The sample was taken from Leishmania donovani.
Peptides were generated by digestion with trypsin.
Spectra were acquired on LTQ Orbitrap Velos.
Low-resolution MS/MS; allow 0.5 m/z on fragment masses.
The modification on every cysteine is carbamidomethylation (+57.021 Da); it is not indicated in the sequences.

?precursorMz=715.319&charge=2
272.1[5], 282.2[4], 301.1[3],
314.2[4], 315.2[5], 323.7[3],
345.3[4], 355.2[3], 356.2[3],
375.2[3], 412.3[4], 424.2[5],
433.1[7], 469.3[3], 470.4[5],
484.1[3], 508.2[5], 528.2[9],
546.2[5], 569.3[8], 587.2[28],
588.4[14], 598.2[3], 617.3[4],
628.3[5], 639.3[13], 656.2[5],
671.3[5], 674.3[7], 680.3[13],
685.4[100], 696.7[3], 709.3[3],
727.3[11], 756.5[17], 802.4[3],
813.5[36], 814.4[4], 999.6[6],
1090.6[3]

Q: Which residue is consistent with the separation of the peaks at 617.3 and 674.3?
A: The peaks are 57.0 apart, matching glycine (G) with residue mass 57.0.

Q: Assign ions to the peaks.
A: 272.1 y2+ | 588.4 y6+ | 685.4 y7+ | 756.5 y8+ | 813.5 y9+ | 999.6 y11+ | 546.2 b5+ | 617.3 b6+ | 674.3 b7+ | 528.2 b5-H2O+ | 727.3 b8-H2O+

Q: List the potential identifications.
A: EDGEDAGAPSSAAPR (very strong, 99%)

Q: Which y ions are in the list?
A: y2, y6, y7, y8, y9 and y11.

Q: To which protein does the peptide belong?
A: La domain family protein (CGC21_33995, A0A504XK79), residues 197 to 211; number of other genes with the same peptide: 1.

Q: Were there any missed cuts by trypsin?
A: None.